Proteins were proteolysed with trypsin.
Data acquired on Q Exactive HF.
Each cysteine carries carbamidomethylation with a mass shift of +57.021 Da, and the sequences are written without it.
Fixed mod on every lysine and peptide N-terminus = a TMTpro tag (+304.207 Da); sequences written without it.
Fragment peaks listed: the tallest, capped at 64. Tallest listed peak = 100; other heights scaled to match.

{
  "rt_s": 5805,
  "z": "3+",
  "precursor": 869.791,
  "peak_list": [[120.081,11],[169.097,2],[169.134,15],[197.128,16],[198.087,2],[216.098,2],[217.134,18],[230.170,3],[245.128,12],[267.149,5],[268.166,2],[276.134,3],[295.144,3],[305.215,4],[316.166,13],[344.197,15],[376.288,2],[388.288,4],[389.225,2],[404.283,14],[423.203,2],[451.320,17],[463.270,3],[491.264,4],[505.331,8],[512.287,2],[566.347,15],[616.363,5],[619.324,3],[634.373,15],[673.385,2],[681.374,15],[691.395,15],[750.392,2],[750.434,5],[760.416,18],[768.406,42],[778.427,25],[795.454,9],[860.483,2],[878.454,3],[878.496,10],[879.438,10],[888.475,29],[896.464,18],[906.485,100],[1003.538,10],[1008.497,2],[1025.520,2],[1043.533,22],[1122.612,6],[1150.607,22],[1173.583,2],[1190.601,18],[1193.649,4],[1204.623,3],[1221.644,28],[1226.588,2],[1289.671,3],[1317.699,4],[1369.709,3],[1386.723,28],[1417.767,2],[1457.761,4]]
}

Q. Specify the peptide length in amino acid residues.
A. Length: 18 residues.

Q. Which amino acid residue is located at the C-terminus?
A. K, that is, lysine.

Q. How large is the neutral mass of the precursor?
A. Computed: 2606.351 Da. Method: (m/z − 1.00728) × 3.

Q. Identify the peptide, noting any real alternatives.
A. {"VTEGSQPFAPVFFQSDDK": 0.99}

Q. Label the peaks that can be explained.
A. y1 at 451.320, y2 at 566.347, y3 at 681.374, y4 at 768.406, y5 at 896.464, y6 at 1043.533, y7 at 1190.601, y8 at 1289.671, y9 at 1386.723, y10 at 1457.761, b1 at 404.283, b2 at 505.331, b3 at 634.373, b4 at 691.395, b5 at 778.427, b6 at 906.485, b7 at 1003.538, b8 at 1150.607, b9 at 1221.644, b11 at 1417.767, y4-H2O at 750.392, y5-H2O at 878.454, y5-NH3 at 879.438, y6-H2O at 1025.520, y7-NH3 at 1173.583, b3-H2O at 616.363, b4-H2O at 673.385, b5-H2O at 760.416, b6-H2O at 888.475, b9-NH3 at 1204.623, a1 at 376.288, a5 at 750.434, a6 at 878.496, a8 at 1122.612, a9 at 1193.649, int. AP at 169.097, int. PV-CO at 169.134, int. PV at 197.128, int. SQ-H2O at 198.087, int. SQ at 216.098, int. PF-CO at 217.134, int. PF at 245.128, int. FF-CO at 267.149, int. APV at 268.166, int. FQ at 276.134, int. FF at 295.144, int. PFA at 316.166, int. PVF at 344.197, int. FFQ at 423.203, int. PVFF at 491.264, int. PFAPV at 512.287, int. PVFFQ at 619.324, imm F at 120.081, intact tag at 305.215